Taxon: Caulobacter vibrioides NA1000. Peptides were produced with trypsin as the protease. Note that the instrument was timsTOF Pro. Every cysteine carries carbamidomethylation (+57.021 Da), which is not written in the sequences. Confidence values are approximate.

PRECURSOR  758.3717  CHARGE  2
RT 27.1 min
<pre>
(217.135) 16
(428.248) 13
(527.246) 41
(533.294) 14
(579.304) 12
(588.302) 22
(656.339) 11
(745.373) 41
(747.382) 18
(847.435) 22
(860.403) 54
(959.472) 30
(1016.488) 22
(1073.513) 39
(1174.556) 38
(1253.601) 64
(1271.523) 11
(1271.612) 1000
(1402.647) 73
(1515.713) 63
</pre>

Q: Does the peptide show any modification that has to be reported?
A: Modifications to report: none.

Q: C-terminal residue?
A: Lysine [K].

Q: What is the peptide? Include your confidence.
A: {"IMPTGGVDPDEASVK": 0.99}

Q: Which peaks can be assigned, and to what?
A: 217.135 -> a2+, 527.246 -> internal-PTGGVD, 533.294 -> y5+, 656.339 -> b7+, 745.373 -> y7+, 860.403 -> y8+, 959.472 -> y9+, 1016.488 -> y10+, 1073.513 -> y11+, 1174.556 -> y12+, 1253.601 -> y13-H2O+, 1271.612 -> y13+, 1402.647 -> y14+

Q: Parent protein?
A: 4-hydroxy-2-oxoglutarate aldolase/2-dehydro-3-deoxyphosphogluconate aldolase (CCNA_01562, A0A0H3C6Y5), residues 162 to 176.

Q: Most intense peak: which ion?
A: The ion at m/z 1271.612 is y13+, corresponding to the last 13 residues (PTGGVDPDEASVK), charge 1+.

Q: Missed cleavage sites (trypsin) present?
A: None present.